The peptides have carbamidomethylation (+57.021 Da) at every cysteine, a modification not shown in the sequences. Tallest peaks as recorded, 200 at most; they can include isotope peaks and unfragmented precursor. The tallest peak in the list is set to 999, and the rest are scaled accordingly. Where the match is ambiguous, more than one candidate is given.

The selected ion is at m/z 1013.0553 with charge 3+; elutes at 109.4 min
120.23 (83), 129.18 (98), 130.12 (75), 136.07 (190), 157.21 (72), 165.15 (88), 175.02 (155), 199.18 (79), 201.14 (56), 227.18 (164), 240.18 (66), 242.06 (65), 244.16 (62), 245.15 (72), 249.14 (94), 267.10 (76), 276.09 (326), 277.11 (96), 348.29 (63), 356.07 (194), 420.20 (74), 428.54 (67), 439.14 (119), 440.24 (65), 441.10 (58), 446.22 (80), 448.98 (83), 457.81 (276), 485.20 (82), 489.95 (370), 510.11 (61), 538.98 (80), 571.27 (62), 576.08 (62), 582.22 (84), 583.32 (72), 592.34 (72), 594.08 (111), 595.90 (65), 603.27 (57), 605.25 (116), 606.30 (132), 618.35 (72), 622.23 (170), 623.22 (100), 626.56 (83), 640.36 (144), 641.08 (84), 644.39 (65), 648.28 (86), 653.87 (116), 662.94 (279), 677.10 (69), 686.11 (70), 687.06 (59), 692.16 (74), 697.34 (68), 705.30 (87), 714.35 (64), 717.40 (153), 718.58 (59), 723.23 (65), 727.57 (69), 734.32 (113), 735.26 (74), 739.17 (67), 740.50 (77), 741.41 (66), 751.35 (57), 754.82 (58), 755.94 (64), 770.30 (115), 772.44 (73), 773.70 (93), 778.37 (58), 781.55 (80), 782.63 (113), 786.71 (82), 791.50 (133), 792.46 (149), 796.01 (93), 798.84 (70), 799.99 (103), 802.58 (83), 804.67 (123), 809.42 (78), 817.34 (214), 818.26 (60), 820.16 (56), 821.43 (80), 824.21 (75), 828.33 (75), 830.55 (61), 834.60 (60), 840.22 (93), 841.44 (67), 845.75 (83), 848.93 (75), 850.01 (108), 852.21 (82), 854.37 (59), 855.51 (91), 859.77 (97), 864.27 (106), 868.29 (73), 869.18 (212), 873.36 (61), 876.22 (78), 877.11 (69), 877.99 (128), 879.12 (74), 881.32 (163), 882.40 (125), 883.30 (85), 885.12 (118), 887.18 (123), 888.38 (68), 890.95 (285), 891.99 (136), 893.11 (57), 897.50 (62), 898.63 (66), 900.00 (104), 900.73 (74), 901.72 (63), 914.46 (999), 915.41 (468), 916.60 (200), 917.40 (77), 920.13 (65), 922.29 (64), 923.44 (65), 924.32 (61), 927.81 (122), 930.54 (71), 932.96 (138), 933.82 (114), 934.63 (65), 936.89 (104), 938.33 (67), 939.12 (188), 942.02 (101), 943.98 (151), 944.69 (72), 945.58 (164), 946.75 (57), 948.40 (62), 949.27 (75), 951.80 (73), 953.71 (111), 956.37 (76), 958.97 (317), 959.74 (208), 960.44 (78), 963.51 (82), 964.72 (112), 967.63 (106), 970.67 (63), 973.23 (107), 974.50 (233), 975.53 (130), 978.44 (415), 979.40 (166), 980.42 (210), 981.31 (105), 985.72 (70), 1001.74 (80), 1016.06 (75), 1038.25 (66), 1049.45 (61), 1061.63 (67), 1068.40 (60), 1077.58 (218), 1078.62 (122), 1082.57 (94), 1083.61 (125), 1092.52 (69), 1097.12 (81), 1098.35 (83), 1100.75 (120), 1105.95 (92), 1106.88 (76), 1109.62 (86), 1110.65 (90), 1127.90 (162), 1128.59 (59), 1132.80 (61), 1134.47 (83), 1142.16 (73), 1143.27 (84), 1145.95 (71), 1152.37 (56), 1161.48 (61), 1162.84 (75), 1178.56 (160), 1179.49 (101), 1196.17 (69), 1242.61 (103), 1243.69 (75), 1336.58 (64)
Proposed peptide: S(ph)DEEHT(ph)FETADAGSSATYPM(ox)QCSALR
Conf.: tentative, 45%
Alternatives: S(ph)DEEHTFET(ph)ADAGSSATYPM(ox)QCSALR - speculative, 25%; SDEEHT(ph)FET(ph)ADAGSSATYPM(ox)QCSALR - speculative, 5%
What each peak is, taking the likeliest candidate: 175.02 -> y1; 446.22 -> y4; 606.30 -> y5; 734.32 -> y6; 881.32 -> y7; 978.44 -> y8; 489.95 -> y8++; 1242.61 -> y10; 605.25 -> b10-H3PO4++; 662.94 -> b11-H3PO4++; 770.30 -> b14-H3PO4++; 900.00 -> b17-H3PO4++; 980.42 -> precursor-H3PO4+++; 120.23 -> imm. F; 136.07 -> imm. Y; 979.40 -> y8 13C; 1243.69 -> y10 13C

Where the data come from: Sample organism: Saccharomyces cerevisiae. Protease for the digest: trypsin. Measurements were performed with Orbitrap Fusion Lumos as the instrument. Fragment masses are of low resolution, good to about 0.5 m/z.